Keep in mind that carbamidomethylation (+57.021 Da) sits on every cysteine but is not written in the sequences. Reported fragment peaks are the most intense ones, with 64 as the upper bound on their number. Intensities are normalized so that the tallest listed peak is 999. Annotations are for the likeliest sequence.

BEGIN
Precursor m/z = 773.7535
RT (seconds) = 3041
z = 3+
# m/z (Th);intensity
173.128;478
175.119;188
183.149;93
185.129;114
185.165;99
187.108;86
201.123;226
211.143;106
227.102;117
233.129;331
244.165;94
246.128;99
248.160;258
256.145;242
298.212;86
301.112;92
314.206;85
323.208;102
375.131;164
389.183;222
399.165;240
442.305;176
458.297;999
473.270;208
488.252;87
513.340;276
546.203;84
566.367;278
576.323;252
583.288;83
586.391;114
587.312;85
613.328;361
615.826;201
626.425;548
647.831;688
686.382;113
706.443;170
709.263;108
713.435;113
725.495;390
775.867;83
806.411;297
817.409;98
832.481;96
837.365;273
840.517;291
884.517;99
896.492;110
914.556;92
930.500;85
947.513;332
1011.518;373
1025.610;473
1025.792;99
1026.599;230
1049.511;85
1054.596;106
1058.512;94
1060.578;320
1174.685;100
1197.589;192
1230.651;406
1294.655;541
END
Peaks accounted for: y2 at 248.160, y4 at 458.297, y5 at 586.391, y7 at 896.492, y8 at 1011.518, y9 at 1197.589, y10 at 1294.655, y10(2+) at 647.831, b4 at 442.305, b5 at 513.340, b6 at 626.425, b7 at 725.495, b8 at 840.517, b10 at 1025.610, y10-64 at 1230.651, y10-64(2+) at 615.826, internal-ILA at 298.212, internal-DGQ at 301.112, internal-SIL at 314.206, internal-PWD at 399.165, internal-PWDM[+15.9949] at 546.203, internal-PWDM[+15.9949]Y at 709.263, internal-PWDM[+15.9949]YK at 837.365
What it could be:
  KSILALVDGQPWDM[+15.9949]YKPLTK | 0.99
Theoretical neutral mass: 2318.2344 Da
Precursor error: +1.8 ppm
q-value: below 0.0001
Organism: Homo sapiens
Observed mass: 2318.239 Da
Order not shown by the fragments: K1-L4, G9-Q10, M14-Y15, P17-L18, T19-K20

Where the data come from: Taxonomy: Homo sapiens. The study asks how SIRT6 and the anaphase-promoting complex (APC/C) regulate each other during mitosis. HEK293T cells stably expressing FLAG-tagged SIRT6 or an empty vector were arrested in mitosis with paclitaxel, and anti-FLAG immunoprecipitates were analysed by affinity purification mass spectrometry to find SIRT6 interaction partners. Conditions of this sample: strain: HEK293T; material: cells; treatment: paclitaxel (mitotic arrest); time: mitosis; medium: DMEM with 10% fetal bovine serum; extract: anti-FLAG immunoprecipitation, in-gel digest. Enzyme: trypsin. Acquired on Q Exactive HF with HCD.